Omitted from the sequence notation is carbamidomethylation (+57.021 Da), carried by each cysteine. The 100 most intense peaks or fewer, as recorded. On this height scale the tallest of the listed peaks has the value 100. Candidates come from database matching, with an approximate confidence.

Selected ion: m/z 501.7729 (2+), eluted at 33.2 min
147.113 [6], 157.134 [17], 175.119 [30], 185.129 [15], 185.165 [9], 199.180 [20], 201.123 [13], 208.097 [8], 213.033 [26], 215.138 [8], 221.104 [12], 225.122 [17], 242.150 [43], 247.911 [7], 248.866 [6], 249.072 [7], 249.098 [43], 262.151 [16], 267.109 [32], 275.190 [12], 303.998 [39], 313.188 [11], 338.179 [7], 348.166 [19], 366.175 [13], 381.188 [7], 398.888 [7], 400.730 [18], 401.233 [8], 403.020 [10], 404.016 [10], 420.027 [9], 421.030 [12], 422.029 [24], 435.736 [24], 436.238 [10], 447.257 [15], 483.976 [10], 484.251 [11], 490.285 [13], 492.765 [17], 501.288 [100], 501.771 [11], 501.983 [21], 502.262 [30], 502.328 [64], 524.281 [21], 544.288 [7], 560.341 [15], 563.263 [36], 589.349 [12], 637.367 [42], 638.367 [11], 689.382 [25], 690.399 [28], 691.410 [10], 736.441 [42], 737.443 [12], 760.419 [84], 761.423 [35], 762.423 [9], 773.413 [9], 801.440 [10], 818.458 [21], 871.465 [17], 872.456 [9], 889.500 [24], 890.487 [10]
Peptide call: EHVLSVYR
P(correct): 0.99
Modified residues: none; Calculated mass: 1001.5294 Da; Share of listed intensity explained: 22%; Bond coverage: 5 of 7; Species: Danio rerio; Measured neutral mass: 1001.531 Da; Order not fixed by the main ion series: E1-H2, S5-V6
Assigned peaks:
- y1, 175.119
- b2-H2O, 249.098
- b2, 267.109
- y2, 338.179
- b3-H2O, 348.166
- b3, 366.175
- prec-H2O^2, 492.765
- prec^2, 501.771
- y4, 524.281
- y5, 637.367
- y5 isotope, 638.367
- y6, 736.441
- y6 isotope, 737.443

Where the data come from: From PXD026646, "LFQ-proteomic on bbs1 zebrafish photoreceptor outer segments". The sample analysed here came from Danio rerio. Conditions of this sample: material: photoreceptor outer segments (retina); genotype: bbs1 knockout; time: adult, 5 months; extract: sucrose gradient enriched outer segments. Protease: trypsin. Tandem mass spectra were obtained on Q Exactive HF by means of HCD fragmentation.